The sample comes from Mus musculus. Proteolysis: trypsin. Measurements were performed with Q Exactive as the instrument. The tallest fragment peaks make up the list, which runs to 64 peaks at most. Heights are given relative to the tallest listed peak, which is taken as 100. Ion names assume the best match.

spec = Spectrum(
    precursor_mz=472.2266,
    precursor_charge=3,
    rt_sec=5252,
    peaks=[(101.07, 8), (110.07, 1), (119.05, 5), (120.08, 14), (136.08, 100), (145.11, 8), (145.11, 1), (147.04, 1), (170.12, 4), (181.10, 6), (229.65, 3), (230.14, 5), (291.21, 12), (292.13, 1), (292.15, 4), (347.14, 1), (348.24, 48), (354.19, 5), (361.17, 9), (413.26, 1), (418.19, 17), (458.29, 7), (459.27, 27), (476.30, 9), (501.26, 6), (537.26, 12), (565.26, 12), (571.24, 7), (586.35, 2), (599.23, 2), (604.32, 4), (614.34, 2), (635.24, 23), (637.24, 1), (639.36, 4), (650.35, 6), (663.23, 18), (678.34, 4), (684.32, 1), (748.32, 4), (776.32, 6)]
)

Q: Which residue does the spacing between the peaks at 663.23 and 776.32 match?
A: Spacing 113.09 -> leucine or isoleucine (L/I), residue mass 113.08.

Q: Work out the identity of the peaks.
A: y(1) 291.21; y(2) 348.24; y(3) 476.30; y(4) 639.36; b(1) 292.15; b(4) 663.23; b(5) 776.32; y(3)-18 458.29; y(3)-17 459.27; y(3)-17^2 230.14; b(2)-98 361.17; b(3)-98 418.19; b(4)-98 565.26; b(4)-64 599.23; b(5)-98 678.34; a(4) 635.24; a(5) 748.32; internal YQ 292.13; imm(Q) 101.07; imm(F) 120.08; imm(Y) 136.08; intact tag 145.11

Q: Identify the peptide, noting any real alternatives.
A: (itraq4)-M(ox)S(ph)GFIYQGK(itraq4)
Confidence: 99%
Competing matches: -

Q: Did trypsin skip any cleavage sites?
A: Missed cleavages: none.

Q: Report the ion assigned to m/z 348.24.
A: Ion: y(2). m/z: 348.24. Corresponds to the last 2 residues (GK), charge 1+.